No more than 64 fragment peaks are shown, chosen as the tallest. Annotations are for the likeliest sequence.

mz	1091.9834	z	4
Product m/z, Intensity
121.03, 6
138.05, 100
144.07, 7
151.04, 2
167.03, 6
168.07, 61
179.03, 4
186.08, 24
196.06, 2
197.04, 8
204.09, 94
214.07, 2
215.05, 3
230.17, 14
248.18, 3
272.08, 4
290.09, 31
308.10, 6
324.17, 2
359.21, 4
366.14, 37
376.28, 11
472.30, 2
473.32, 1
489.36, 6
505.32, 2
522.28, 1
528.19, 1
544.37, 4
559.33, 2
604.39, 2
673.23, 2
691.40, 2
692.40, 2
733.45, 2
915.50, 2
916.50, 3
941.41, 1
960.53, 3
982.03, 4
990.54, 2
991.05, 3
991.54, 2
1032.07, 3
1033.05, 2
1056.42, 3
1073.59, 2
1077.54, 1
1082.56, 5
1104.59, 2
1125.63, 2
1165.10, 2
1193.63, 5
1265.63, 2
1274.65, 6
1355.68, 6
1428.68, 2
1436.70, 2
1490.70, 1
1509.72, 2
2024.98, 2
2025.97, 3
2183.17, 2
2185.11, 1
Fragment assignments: 138.05: HexNAc fragment | 144.07: HexNAc fragment | 168.07: HexNAc-2H2O | 186.08: HexNAc-H2O | 204.09: HexNAc | 230.17: whole tag | 290.09: NeuGc-H2O | 308.10: NeuGc | 366.14: HexHexNAc | 376.28: y1 | 489.36: y2 | 522.28: b2 | 528.19: Hex2HexNAc | 604.39: y3 | 960.53: y6 | 990.54: Y0(2+) | 991.05: Y0(2+)+i | 1165.10: Y1+Fuc(2+) | 1193.63: Y2(2+) | 1274.65: Y3(2+) | 1355.68: Y4(2+) | 1436.70: Y5(2+) | 2183.17: Y1
Call: (tmt)-YEN(HexNAc4Hex5Fuc1NeuGc2)LSAINNQDIK(tmt) picked at isotope +2
Confidence: 90%
Formula: C171[13C]8H290N26[15N]2O95
Theoretical neutral mass: 4361.8931 Da
Intensity explained: 80%
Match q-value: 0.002
Observed mass: 4363.904 Da (M+2 peak)
Residues the ladder does not order: Y1-E2, N3-I7, N8-Q10

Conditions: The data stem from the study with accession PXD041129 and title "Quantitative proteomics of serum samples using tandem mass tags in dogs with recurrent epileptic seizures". In terms of species, the sample is from Canis lupus. Sample details: material: serum. The proteins were cleaved with trypsin. Instrument = Q Exactive.